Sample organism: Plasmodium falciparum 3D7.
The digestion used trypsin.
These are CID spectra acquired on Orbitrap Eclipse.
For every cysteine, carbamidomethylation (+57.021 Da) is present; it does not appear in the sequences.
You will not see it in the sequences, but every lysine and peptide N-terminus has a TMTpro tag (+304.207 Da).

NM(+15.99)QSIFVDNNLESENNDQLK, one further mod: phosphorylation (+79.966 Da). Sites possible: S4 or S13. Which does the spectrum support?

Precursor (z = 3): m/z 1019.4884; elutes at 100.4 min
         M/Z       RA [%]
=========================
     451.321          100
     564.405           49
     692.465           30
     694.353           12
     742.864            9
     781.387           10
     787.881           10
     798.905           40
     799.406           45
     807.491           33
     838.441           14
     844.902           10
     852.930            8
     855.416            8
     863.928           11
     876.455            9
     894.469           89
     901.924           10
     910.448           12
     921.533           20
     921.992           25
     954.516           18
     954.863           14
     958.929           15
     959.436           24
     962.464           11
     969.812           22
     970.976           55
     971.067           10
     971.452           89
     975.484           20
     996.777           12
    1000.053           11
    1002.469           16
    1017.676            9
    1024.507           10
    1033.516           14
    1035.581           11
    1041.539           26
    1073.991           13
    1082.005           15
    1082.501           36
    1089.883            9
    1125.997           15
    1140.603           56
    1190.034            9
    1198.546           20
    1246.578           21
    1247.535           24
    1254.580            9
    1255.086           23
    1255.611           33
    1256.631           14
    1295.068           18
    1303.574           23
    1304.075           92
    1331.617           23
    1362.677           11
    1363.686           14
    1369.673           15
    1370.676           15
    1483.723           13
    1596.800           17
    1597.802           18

NM(+15.99)QSIFVDNNLES(+79.97)ENNDQLK, with S13 as the site. Placement on S13 fits b5 at 894.469, b6 at 1041.539 and b7 at 1140.603; placement on S4 does not.

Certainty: 0.99
Peak identities: 451.321 is y1, 564.405 is y2, 692.465 is y3, 807.491 is y4, 921.533 is y5, 1035.581 is y6, 1331.617 is y8, 958.929 is y13^2, 1082.005 is y15^2, 694.353 is b3, 781.387 is b4, 894.469 is b5, 1041.539 is b6, 1140.603 is b7, 1369.673 is b9, 1483.723 is b10, 1596.800 is b11, 1362.677 is y9-98, 876.455 is b5-18, 1024.507 is b6-17, 959.436 is y13^2 isotope, 1082.501 is y15^2 isotope, 1363.686 is y9-98 isotope, 1370.676 is b9 isotope, 1597.802 is b11 isotope